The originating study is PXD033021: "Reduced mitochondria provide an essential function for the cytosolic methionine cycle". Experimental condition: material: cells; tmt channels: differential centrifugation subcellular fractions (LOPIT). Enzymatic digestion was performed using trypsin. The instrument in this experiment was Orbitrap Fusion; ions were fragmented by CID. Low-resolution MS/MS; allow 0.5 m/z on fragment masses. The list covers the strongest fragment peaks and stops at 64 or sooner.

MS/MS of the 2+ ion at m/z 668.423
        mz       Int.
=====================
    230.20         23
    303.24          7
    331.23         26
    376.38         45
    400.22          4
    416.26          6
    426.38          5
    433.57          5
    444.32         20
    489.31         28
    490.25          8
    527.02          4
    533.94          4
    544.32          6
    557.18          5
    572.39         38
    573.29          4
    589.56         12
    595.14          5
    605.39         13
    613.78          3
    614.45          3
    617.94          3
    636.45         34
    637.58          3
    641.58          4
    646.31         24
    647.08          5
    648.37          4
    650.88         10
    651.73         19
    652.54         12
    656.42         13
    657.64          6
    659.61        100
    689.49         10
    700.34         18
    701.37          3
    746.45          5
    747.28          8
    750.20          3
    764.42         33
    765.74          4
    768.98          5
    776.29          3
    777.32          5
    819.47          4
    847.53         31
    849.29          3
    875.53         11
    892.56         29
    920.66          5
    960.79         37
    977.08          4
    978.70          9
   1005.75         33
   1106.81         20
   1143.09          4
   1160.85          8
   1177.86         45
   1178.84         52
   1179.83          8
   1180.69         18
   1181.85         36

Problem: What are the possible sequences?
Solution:
1. [+229.1629]-TLQQFLK[+229.1629] (confidence 99%)

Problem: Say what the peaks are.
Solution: y_1 (376.38) | y_2 (489.31) | y_3 (636.45) | y_4 (764.42) | y_5 (892.56) | y_6 (1005.75) | b_1 (331.23) | b_2 (444.32) | b_3 (572.39) | b_4 (700.34) | b_5 (847.53) | y_4-H2O (746.45) | y_5-NH3 (875.53) | b_2-H2O (426.38) | a_1 (303.24) | a_2 (416.26) | a_3 (544.32) | a_5 (819.47) | p-H2O²⁺ (659.61) | y_2 13C (490.25) | b_3 13C (573.29) | y_3 13C (637.58) | b_4 13C (701.37)

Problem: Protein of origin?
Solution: Get3/AsnA (PAPYR_7990, A0ABQ8UBM9), residues 162 to 168.

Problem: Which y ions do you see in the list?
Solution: y1, y2, y3, y4, y5 and y6.